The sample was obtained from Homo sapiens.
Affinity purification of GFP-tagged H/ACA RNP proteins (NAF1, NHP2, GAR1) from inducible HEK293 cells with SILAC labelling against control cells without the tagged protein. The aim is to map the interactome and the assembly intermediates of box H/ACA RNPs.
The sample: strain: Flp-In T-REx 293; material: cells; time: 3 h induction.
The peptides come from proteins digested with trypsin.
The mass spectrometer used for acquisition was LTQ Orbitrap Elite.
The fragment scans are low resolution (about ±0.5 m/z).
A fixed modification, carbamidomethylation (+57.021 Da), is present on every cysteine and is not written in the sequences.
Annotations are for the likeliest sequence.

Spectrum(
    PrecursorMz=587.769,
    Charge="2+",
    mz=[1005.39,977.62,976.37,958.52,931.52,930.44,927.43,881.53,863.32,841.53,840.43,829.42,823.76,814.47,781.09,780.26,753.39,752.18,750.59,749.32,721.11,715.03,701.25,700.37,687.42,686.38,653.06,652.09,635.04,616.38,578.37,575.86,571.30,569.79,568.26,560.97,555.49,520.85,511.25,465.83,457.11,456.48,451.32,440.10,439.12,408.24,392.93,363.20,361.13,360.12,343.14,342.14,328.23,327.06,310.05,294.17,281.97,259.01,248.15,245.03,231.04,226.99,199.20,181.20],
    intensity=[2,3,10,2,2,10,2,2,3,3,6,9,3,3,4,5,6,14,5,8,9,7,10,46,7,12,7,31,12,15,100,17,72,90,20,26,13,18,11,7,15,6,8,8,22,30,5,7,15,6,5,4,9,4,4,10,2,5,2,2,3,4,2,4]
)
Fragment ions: y1 +R[+6.0201] = 181.20; y2 +L = 294.17; y3 +N = 408.24; y4 +Y = 571.30; y5 +E = 700.37; y6 +E = 829.42; y7 +T = 930.44; y7^2 = 465.83; b2 +ED = 245.03; b2-H2O = 226.99; b3-H2O = 328.23; b4-H2O = 457.11; b6-H2O = 749.32; b7-H2O = 863.32; b8-H2O = 976.37; p-H2O^2 = 578.37; y5 iso1 = 701.25; y7 iso1 = 931.52
First choice: EDTEEYNLR[+6.0201]
Estimated confidence: confident, 99%
Monoisotopic mass: 1173.5245 Da | Explained intensity: 43% | Bonds covered: 7 of 8 | Species: Homo sapiens | Precursor neutral mass: 1173.523 Da